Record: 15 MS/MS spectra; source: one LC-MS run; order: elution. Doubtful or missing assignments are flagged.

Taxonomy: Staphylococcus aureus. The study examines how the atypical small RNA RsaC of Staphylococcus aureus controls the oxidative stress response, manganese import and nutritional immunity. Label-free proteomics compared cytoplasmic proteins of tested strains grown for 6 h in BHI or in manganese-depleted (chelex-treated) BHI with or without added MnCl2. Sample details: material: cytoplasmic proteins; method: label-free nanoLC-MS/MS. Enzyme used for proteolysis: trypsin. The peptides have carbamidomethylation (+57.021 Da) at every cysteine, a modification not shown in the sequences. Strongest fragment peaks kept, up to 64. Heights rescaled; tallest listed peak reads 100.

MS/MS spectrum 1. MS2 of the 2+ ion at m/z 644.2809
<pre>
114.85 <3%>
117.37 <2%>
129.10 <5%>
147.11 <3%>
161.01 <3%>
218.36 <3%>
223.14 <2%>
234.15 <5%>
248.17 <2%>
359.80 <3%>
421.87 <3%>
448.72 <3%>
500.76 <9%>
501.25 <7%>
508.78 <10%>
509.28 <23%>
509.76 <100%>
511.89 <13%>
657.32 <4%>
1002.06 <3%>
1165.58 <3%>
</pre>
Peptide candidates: unidentified
Precursor neutral mass: 1286.547 Da

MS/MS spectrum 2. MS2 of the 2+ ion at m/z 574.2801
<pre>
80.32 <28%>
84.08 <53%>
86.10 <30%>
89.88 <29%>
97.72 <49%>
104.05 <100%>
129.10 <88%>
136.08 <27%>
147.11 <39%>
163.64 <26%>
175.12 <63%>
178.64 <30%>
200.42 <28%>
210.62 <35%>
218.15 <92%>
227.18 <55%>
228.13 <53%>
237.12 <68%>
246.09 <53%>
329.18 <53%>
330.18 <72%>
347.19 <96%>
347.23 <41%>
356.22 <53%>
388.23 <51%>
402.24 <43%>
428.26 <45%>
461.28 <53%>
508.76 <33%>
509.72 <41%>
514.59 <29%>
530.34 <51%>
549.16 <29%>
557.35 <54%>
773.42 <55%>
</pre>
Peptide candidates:
1. MNENEKNIR - very likely, 90%
Formula: C45H78N16O17S
Intensity explained: 28%
Precursor neutral mass: 1146.546 Da
Peak labels: 104.05 imm. M, 175.12 y1, 773.42 y6, 246.09 b2, 84.08 imm. K-17, 530.34 y4, 402.24 y3, 508.76 y8^2, 86.10 imm. L/I

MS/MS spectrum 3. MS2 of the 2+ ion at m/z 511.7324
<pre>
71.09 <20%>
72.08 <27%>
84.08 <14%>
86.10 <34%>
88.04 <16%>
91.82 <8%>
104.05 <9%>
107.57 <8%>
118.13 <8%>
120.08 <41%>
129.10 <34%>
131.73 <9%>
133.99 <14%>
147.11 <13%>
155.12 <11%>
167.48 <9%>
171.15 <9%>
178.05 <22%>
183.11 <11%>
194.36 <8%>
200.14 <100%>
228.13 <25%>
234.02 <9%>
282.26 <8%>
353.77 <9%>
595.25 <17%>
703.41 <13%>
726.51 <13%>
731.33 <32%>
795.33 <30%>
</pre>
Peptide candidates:
1. NIEADTGM[Oxidation]R - very likely, 90%
Formula: C39H67N13O17S
Intensity explained: 45%
Taxon: Staphylococcus aureus
Precursor neutral mass: 1021.450 Da
Peak labels: 200.14 a2, 86.10 imm. L/I, 731.33 y7-64, 795.33 y7, 228.13 b2, 595.25 y5, 88.04 imm. D, 104.05 imm. M

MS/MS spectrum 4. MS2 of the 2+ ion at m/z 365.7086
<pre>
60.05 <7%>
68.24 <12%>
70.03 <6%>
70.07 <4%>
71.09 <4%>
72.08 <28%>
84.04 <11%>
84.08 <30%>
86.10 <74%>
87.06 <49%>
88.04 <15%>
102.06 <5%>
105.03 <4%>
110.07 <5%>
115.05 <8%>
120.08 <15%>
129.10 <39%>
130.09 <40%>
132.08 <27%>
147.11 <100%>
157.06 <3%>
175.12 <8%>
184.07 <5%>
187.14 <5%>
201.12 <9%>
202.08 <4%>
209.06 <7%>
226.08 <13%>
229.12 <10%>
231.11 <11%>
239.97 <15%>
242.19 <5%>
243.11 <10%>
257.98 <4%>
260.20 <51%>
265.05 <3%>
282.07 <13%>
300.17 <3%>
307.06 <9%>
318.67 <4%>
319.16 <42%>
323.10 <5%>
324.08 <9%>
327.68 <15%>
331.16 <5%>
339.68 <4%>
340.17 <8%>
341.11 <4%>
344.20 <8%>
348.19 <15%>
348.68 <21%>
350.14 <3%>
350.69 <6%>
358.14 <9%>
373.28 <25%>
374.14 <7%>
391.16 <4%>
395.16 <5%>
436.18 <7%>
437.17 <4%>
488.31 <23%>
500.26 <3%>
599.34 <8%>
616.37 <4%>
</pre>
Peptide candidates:
1. NSTAPLK - long shot, 25%
Precursor neutral mass: 729.403 Da
Peak labels: 147.11 y1, 86.10 imm. L/I, 260.20 y2, 87.06 a1, 130.09 y1-17, 129.10 y1-18, 84.08 imm. K-17, 599.34 y6-17, 60.05 imm. S, 242.19 y2-18, 184.07 b2-18, 70.07 imm. P, 616.37 y6, 202.08 b2, 300.17 y6-17^2

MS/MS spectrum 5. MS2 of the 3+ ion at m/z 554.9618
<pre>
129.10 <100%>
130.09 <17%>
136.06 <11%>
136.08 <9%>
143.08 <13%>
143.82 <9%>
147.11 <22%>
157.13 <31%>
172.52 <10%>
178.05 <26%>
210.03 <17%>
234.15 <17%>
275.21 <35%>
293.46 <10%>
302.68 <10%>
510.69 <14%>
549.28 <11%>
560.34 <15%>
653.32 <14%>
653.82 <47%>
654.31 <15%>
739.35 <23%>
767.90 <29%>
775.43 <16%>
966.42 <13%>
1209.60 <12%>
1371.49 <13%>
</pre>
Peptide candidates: unknown
Precursor neutral mass: 1661.864 Da

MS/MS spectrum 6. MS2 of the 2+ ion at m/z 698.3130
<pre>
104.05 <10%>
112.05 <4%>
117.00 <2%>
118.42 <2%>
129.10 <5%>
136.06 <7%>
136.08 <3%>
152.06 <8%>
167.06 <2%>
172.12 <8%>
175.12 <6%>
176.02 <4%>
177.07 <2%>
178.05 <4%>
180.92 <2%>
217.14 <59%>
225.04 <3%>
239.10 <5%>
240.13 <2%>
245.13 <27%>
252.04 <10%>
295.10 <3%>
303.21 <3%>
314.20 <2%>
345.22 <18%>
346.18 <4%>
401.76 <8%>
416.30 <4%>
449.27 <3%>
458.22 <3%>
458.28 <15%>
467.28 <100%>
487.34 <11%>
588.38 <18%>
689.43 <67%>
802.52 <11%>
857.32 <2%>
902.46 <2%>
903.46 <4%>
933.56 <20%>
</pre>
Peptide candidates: no reliable match
Precursor neutral mass: 1394.611 Da

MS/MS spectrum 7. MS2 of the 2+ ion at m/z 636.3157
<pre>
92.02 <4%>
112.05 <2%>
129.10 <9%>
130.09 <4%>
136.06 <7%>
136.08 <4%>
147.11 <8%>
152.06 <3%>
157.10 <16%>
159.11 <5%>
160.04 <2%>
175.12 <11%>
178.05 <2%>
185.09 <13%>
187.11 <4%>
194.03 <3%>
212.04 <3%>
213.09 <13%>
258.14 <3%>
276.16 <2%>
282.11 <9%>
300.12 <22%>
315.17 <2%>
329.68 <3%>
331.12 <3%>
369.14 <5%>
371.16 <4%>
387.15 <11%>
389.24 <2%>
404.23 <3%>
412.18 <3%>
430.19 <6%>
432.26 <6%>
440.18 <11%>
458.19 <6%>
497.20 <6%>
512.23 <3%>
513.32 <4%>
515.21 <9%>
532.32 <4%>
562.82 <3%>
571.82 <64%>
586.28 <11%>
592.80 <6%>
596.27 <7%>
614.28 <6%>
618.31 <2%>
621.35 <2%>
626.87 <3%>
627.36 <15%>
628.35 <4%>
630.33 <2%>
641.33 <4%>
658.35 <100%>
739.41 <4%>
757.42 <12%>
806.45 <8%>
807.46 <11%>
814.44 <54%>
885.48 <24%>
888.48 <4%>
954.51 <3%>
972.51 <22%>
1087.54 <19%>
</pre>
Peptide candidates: not identified
Precursor neutral mass: 1270.617 Da

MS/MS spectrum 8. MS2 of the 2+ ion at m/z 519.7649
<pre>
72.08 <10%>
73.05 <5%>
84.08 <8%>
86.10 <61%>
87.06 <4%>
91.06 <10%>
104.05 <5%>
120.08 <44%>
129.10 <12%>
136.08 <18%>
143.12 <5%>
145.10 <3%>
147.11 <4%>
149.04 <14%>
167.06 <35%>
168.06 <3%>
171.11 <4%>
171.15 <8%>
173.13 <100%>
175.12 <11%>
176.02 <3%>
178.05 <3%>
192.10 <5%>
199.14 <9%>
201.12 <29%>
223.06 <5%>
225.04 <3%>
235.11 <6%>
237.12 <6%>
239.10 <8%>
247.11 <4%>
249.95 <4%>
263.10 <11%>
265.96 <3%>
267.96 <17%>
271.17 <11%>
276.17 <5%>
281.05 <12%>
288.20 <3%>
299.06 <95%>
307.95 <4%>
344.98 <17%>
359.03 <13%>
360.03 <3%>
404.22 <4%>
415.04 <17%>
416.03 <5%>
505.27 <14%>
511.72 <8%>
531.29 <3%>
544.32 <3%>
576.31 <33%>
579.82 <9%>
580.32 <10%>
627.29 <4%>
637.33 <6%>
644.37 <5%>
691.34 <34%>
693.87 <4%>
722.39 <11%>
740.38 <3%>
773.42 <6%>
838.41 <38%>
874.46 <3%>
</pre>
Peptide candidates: unassigned
Precursor neutral mass: 1037.515 Da

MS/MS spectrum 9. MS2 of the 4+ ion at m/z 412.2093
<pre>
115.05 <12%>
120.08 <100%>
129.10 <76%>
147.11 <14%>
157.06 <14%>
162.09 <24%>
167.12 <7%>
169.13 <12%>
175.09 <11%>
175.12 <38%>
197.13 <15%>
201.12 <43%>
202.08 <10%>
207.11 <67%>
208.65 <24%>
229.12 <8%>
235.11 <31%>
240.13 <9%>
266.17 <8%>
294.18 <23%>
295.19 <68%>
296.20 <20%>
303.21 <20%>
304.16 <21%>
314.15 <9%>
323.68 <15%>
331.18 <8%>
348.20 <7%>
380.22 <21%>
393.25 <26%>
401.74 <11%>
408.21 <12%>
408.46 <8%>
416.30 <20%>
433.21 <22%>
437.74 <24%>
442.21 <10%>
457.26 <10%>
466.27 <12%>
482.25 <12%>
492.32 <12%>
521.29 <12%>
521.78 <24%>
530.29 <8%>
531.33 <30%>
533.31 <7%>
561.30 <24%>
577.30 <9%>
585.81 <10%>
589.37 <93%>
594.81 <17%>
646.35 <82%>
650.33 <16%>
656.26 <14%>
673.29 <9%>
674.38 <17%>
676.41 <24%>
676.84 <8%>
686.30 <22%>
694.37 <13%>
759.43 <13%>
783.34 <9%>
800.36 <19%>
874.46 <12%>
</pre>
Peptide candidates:
1. SNERGEVDIDDLKR - near certain, 99%
Formula: C66H112N22O27
Intensity explained: 27%
Taxon: Staphylococcus aureus
Precursor neutral mass: 1644.808 Da
Peak labels: 646.35 y5, 175.12 y1, 235.11 b4-18^2, 531.33 y4, 208.65 y3^2, 437.74 y7^2, 380.22 y6^2, 303.21 y2, 416.30 y3, 323.68 y5^2, 656.26 b6-17, 759.43 y6, 482.25 y12^3, 874.46 y7, 202.08 b2, 673.29 b6, 266.17 y4^2

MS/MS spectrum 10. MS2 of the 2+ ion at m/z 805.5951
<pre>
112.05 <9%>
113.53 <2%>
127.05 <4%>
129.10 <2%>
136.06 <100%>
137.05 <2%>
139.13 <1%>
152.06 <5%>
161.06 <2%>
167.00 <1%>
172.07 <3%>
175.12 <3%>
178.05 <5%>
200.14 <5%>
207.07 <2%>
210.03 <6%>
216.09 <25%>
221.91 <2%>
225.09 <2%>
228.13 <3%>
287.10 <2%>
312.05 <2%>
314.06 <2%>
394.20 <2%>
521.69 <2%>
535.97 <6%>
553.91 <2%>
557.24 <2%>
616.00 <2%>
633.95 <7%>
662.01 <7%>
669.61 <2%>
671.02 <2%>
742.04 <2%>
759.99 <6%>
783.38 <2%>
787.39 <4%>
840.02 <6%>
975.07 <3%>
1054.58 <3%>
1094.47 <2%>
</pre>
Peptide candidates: no confident match
Precursor neutral mass: 1609.176 Da

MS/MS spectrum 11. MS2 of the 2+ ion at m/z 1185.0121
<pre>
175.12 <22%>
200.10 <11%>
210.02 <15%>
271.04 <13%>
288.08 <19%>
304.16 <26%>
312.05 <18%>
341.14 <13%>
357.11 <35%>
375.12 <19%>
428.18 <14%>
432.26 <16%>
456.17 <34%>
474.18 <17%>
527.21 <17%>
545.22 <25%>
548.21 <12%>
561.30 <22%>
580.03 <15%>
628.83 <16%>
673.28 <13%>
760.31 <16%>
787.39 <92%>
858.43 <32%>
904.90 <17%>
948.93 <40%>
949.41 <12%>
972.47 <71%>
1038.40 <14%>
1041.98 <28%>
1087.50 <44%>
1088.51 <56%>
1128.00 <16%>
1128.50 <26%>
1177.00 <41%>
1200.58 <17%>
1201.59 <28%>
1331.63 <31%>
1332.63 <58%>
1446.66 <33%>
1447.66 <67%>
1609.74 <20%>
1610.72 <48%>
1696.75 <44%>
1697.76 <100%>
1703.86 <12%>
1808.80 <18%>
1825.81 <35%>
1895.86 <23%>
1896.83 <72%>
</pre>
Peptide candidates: unidentified
Precursor neutral mass: 2368.010 Da

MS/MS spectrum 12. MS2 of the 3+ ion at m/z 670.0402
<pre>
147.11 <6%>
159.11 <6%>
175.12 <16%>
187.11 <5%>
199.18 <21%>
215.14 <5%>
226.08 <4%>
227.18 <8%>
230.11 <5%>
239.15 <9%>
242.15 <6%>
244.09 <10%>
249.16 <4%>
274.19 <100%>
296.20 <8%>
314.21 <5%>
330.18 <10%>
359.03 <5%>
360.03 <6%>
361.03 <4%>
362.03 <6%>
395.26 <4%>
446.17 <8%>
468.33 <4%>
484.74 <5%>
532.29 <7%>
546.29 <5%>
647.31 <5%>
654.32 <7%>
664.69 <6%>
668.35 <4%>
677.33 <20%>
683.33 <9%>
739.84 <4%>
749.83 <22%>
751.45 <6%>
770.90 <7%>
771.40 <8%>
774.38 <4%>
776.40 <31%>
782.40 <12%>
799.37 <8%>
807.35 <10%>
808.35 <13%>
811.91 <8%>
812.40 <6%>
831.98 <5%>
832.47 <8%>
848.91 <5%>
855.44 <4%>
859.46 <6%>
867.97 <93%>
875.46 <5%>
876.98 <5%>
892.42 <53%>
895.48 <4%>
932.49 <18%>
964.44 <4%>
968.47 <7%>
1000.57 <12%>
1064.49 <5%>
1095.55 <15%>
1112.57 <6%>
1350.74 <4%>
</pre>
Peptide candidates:
1. VRLVPGEGNITVNNRDVR - very likely, 90%
Formula: C84H146N30O27
Intensity explained: 40%
Taxon: Staphylococcus aureus
Precursor neutral mass: 2007.099 Da
Peak labels: 274.19 y2, 867.97 b16^2, 175.12 y1, 330.18 y5^2, 244.09 internal GEG, 239.15 b2-17, 771.40 y14^2 iso1, 296.20 internal ITV-18, 770.90 y14^2, 859.46 b16-17^2, 751.45 b7, 314.21 internal ITV, 226.08 internal GEG-18, 468.33 b4, 855.44 y7-17

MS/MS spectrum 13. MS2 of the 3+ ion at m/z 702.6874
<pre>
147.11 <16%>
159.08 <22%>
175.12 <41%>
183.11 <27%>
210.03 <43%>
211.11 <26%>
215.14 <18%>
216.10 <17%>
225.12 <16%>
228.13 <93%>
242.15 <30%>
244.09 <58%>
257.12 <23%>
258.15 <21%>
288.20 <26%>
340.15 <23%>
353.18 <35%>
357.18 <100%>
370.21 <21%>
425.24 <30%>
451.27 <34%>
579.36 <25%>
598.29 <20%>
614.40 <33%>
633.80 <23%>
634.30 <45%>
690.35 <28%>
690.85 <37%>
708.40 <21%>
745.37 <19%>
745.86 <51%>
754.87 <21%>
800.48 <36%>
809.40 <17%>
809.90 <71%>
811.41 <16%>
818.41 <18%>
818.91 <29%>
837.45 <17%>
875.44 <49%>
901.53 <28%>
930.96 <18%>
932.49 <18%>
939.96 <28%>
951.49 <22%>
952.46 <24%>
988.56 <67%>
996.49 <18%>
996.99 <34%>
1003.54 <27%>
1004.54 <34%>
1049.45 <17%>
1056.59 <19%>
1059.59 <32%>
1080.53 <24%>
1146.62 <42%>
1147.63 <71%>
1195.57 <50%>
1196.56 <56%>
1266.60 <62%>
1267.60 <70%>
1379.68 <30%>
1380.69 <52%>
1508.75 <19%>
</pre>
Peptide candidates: unknown
Precursor neutral mass: 2105.040 Da
A peptide near this m/z would explain some peaks: INELQQLADENEEKYLR/3 at m/z 702.35, with 175.12 y1, 228.13 b2, 288.20 y2, 357.18 b3, 451.27 y3, 579.36 y4, 708.40 y5, 837.45 y6, 951.49 y7, 1080.53 y8, 1195.57 y9, 1266.60 y10, 1379.68 y11

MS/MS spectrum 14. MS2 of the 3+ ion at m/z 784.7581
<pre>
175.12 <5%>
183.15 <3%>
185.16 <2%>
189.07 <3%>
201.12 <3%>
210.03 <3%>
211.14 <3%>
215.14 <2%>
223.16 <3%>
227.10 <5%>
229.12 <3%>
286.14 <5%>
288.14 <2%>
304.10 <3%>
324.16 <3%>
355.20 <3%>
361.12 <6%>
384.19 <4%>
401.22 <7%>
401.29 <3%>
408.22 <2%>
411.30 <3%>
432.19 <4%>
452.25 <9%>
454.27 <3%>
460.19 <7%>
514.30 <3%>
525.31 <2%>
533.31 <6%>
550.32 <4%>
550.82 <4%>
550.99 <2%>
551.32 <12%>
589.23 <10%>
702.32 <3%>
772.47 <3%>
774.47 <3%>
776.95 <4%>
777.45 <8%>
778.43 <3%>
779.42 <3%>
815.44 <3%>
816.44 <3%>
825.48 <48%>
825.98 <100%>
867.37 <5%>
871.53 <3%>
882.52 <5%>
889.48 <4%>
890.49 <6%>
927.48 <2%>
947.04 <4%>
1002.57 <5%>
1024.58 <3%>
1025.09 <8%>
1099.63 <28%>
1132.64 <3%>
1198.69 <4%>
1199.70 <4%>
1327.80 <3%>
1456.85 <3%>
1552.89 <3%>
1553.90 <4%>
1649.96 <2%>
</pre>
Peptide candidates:
1. GDMGVEIPPEKVPMVQKDLIR at M+1 - very likely, 90%
Formula: C103H175N27O31S2
Intensity explained: 74%
Precursor neutral mass: 2351.252 Da (M+1 peak)
Peak labels: 825.98 y14^2 iso1, 825.48 y14^2, 1099.63 y9, 551.32 internal PPEKV, 589.23 b6, 452.25 internal PPEK, 777.45 y13^2 iso1, 1025.09 y18^2 iso1, 460.19 b5, 361.12 b4, 286.14 internal GVE, 175.12 y1, 1002.57 y8, 550.82 y9^2 iso1, 776.95 y13^2, 1199.70 y10 iso1, 1553.90 y13 iso1, 1198.69 y10, 432.19 a5, 550.32 y9^2, 702.32 b7, 454.27 internal PEKV, 401.29 y3, 1024.58 y18^2, 355.20 internal PEK, 1552.89 y13, 772.47 y6, 871.53 y7, 324.16 internal PPE, 304.10 b3, 1649.96 y14, 288.14 internal MGV

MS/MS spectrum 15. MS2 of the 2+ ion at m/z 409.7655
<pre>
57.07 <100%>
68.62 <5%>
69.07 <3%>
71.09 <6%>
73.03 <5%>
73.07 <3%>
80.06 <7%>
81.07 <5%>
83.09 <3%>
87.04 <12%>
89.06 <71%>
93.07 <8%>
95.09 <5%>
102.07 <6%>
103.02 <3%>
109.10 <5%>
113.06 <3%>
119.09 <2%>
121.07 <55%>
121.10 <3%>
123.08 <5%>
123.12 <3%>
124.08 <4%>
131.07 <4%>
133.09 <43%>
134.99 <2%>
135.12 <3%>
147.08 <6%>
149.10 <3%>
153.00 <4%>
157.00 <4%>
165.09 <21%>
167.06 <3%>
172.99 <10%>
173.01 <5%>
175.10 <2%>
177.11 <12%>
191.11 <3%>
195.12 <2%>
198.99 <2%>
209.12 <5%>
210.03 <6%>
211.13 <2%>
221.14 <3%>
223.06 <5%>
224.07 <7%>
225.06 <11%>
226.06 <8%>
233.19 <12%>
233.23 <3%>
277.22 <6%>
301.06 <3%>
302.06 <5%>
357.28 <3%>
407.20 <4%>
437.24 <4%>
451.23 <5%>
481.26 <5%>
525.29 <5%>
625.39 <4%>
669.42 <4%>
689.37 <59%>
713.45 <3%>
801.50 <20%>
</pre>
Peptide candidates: no peptide assigned
Precursor neutral mass: 817.516 Da